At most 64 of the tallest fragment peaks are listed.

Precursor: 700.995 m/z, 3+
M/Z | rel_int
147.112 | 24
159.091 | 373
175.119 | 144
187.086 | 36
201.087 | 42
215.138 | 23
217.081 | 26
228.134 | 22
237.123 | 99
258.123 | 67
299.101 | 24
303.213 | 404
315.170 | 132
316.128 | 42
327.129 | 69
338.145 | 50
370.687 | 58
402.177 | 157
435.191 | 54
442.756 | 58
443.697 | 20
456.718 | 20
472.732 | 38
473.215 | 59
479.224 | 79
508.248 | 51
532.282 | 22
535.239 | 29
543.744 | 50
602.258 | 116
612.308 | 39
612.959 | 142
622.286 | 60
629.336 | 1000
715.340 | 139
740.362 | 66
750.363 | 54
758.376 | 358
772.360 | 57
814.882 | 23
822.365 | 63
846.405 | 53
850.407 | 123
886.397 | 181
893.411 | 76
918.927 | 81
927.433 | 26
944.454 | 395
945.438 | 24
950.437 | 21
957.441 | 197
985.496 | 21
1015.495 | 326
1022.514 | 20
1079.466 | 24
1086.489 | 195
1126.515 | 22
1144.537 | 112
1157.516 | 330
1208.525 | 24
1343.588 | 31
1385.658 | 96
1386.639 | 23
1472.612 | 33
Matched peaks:
y1: 175.119
y2: 303.213
y4: 532.282
y5: 629.336
y5^2: 315.170
y6: 758.376
y7: 944.454
y7^2: 472.732
y8: 1015.495
y8^2: 508.248
y9: 1144.537
y12: 1386.639
y13^2: 750.363
y14^2: 814.882
y15^2: 850.407
y16^2: 918.927
y16^3: 612.959
b3: 402.177
b4: 473.215
b5: 602.258
b6: 715.340
b7: 772.360
b8: 886.397
b9: 957.441
b9^2: 479.224
b10: 1086.489
b10^2: 543.744
b11: 1157.516
b12: 1343.588
y5-NH3: 612.308
y6-H2O: 740.362
y6-H2O^2: 370.687
y7-NH3: 927.433
y9-H2O: 1126.515
b8-NH3^2: 435.191
b10-NH3^2: 535.239
a2: 237.123
AE internal: 201.087
AW internal: 258.123
WE internal: 316.128
PND internal: 327.129
HAE internal: 338.145
imm. W: 159.091
Peptide: TYHAEIGNAEAWEPNDKR
Est. probability: 99%
Other possibilities: n/a
Modifications: none
Molecular formula: C91H133N27O31
Calculated monoisotopic mass: 2099.9661 Da
Intensity explained: 89%
Backbone bonds with an ion: 15 of 17
Neutral mass: 2099.963 Da
Residues the ladder does not order: T1-Y2, N15-D16

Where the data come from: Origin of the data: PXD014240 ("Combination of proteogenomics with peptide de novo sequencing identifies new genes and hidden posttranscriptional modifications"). The biological material was derived from Sordaria macrospora. Recorded for this sample: strain: R19027 (wild type); genotype: wild type; genome: PRJNA391581; material: mycelium; time: 7 days; medium: BMM liquid medium; method: trypsin digestion, pH 8. Protein cleavage by trypsin.